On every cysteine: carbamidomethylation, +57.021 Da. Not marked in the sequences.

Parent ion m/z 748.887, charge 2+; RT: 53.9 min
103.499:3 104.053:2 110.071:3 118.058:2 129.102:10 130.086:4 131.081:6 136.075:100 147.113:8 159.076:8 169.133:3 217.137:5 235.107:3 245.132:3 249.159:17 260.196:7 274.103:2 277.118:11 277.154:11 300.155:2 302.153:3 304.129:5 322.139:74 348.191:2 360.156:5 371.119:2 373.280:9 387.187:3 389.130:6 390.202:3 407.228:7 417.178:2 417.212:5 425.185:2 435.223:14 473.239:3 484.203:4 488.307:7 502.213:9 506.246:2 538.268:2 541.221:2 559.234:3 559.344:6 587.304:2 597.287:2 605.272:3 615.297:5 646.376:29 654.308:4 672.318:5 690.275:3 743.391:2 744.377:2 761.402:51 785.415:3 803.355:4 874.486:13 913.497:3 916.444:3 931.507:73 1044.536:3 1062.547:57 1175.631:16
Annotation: 104.053 imm M, 129.102 y1-H2O, 130.086 y1-NH3, 131.081 a2, 136.075 imm Y, 147.113 y1, 159.076 b2, 217.137 internal LM-CO, 235.107 internal AY, 245.132 internal LM, 249.159 internal YL-CO, 260.196 y2, 274.103 internal N(deam)SA, 277.154 internal YL, 300.155 internal ADL, 302.153 internal LMG, 304.129 b3-H2O, 322.139 b3, 348.191 internal AYL, 373.280 y3, 387.187 internal LN(deam)SA, 389.130 internal N(deam)SAD, 407.228 a4, 417.178 internal MGLN(deam), 417.212 b4-H2O, 435.223 b4, 488.307 y4, 559.344 y5, 605.272 b6-H2O, 646.376 y6, 743.391 y7-H2O, 744.377 y7-NH3, 761.402 y7, 874.486 y8, 913.497 y9-H2O, 931.507 y9, 1044.536 y10-H2O, 1062.547 y10, 1175.631 y11
Best candidate: SAYLMGLN(deam)SADLLK
How sure: 0.99
Modifications: deamidation on N8 | Molecular formula: C66H109N15O22S | Bonds covered: 12 of 13 | Precursor neutral mass: 1495.759 Da

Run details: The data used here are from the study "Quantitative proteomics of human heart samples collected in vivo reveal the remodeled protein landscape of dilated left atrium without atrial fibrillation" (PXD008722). The sample material stems from Homo sapiens. Sample details: material: right atrium biopsy; clinical group: mitral valve regurgitation; fraction: 10. enzyme=trypsin. Recorded with HCD fragmentation (instrument: Q Exactive).